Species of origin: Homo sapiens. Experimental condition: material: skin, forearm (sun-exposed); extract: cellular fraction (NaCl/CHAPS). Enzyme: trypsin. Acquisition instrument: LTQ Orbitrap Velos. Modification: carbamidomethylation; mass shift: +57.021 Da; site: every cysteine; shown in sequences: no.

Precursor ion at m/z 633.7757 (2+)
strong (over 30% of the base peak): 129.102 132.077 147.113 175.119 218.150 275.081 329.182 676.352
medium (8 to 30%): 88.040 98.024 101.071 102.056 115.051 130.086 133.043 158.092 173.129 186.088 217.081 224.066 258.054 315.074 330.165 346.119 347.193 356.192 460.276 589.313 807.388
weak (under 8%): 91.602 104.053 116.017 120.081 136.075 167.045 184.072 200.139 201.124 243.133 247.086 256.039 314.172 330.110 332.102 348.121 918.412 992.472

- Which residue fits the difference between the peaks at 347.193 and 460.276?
  The gap comes to 113.083. The residue that fits is leucine or isoleucine (L/I), residue mass 113.084.

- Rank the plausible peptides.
  NCGQMSEIEAK - 0.99

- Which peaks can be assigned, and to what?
  101.071	imm. Q
102.056	imm. E
104.053	imm. M
129.102	y1-H2O
130.086	y1-NH3
133.043	imm. C(cam)
147.113	y1
158.092	int GQ-CO
186.088	int GQ
200.139	y2-H2O
201.124	y2-NH3
217.081	int SE
218.150	y2
243.133	int EI
247.086	a2
258.054	b2-NH3
275.081	b2
314.172	int IEA
315.074	b3-NH3
329.182	y3-H2O
330.110	int MSE-H2O
330.165	y3-NH3
332.102	b3
346.119	int CGQ
347.193	y3
348.121	int MSE
460.276	y4
589.313	y5
676.352	y6
807.388	y7
992.472	y9

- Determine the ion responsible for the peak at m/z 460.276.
  The ion at m/z 460.276 is y4, corresponding to the last 4 residues (IEAK), charge 1+.

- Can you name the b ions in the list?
  b2 and b3.

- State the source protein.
  Talin-1 (TLN1, Q9Y490), residues 285 to 295.

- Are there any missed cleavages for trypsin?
  Count: 0.